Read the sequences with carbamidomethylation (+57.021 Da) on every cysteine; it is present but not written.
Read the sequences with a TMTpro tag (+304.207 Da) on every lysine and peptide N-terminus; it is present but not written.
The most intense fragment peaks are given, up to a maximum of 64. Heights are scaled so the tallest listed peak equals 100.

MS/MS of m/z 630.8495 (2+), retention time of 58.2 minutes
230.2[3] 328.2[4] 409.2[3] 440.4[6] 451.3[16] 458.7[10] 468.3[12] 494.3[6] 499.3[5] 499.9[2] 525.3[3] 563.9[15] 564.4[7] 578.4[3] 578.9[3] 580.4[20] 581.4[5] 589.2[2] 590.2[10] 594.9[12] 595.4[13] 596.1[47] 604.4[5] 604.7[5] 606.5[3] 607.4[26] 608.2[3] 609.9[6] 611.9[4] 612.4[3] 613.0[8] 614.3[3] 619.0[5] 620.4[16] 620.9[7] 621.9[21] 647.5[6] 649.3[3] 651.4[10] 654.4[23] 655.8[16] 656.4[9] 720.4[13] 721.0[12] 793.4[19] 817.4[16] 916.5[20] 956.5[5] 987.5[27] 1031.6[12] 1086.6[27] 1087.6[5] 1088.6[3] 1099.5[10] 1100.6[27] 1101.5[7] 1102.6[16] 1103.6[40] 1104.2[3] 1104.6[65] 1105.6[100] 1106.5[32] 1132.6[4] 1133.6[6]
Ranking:
1. YGEYVAVR - 99%
Formula: C52[13C]7H90N12[15N]2O16
Mass error: +0.8 ppm
Explained intensity: 25%
Cleavages seen: 7 of 7
Species: Streptomyces formicae
Observed mass: 1259.684 Da
Order not fixed by the main ion series: none
What each peak is: y5 607.4, y7 793.4, b1 468.3, b2 525.3, b3 654.4, b4 817.4, b5 916.5, b6 987.5, b7 1086.6, y3-NH3 328.2, a1 440.4, prec-H2O(2+) 621.9, y5 M+1 608.2, b7 M+1 1087.6

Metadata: Biological source: Streptomyces formicae. The sample: material: whole-cell biomass; medium: SFM agar; time: 5 days growth. Protein digestion was performed with trypsin. For these measurements the instrument was Orbitrap Eclipse and fragmentation was done by CID. Expect fragment mass errors of up to 0.5 m/z.